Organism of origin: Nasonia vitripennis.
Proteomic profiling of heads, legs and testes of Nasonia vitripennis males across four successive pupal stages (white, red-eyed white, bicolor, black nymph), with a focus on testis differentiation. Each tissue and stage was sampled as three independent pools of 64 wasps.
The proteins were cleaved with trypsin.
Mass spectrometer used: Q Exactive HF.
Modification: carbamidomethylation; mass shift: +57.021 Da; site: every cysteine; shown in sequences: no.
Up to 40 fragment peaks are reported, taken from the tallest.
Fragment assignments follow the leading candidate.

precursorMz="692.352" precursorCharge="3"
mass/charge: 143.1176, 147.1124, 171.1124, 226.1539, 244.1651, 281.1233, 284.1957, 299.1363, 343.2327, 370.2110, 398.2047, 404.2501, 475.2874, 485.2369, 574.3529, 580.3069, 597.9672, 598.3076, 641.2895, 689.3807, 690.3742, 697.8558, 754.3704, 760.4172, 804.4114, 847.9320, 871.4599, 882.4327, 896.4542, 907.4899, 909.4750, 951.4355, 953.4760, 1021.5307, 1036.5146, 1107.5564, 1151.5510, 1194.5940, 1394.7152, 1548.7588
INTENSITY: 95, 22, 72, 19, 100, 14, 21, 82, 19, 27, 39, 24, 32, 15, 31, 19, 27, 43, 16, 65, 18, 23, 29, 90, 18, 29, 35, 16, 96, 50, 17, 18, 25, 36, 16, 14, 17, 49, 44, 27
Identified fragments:
147.1124,y1 +K
404.2501,y4 +GTV
475.2874,y5 +A
574.3529,y6 +V
689.3807,y7 +D
760.4172,y8 +A
907.4899,y9 +F
1021.5307,y10 +N
641.2895,b5
754.3704,b6 +L
882.4327,b7 +Q
953.4760,b8 +A
1036.5146,b9-H2O
1151.5510,b10-NH3
299.1363,a2
Candidate: YYKGELQATNFADVAGTVK
Probability: 99%
Formula: C94H143N23O30
Calculated mass: 2074.0371 Da
Share of listed intensity explained: 38%
Bonds covered: 12 of 18
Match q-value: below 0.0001
Precursor neutral mass: 2074.034 Da
Likely also present: GILPSNVSISAQNCYKVPK (3+, m/z 692.37): b2 171.1124, y2 244.1651, b3 284.1957, y3 343.2327, y9 1107.5564, y10 1194.5940